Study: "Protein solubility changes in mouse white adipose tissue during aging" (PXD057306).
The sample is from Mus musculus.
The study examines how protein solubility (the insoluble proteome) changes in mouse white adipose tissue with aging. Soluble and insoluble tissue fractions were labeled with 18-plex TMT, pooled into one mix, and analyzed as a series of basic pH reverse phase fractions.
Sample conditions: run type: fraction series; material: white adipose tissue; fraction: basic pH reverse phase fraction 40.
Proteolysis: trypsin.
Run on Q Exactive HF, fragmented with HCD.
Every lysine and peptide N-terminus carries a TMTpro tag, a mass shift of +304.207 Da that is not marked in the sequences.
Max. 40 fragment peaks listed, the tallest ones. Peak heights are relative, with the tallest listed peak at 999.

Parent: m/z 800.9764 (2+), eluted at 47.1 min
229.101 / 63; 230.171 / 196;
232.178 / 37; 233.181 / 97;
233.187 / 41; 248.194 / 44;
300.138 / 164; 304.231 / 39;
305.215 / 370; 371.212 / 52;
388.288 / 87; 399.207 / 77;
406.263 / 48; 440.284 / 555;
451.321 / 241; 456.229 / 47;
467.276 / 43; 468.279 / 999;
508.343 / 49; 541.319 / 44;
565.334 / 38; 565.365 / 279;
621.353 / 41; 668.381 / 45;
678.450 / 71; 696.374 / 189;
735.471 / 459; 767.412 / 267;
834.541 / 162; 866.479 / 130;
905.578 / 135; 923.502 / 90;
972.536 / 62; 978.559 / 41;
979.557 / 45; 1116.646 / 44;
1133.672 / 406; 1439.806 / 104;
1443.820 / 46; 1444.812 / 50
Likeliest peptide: YPMAVGLNK - confident
Calculated mass: 1599.9304 Da | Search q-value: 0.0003 | Species: Mus musculus | Measured neutral mass: 1599.938 Da
Marked peaks:
229.101 internal-PM
300.138 internal-PMA
305.215 cleaved tag
399.207 internal-PMAV
440.284 a1
451.321 y1
456.229 internal-PMAVG
468.279 b1
565.334 b2
565.365 y2
668.381 a3
678.450 y3
696.374 b3
735.471 y4
767.412 b4
834.541 y5
866.479 b5
905.578 y6
923.502 b6
1116.646 y8-NH3
1133.672 y8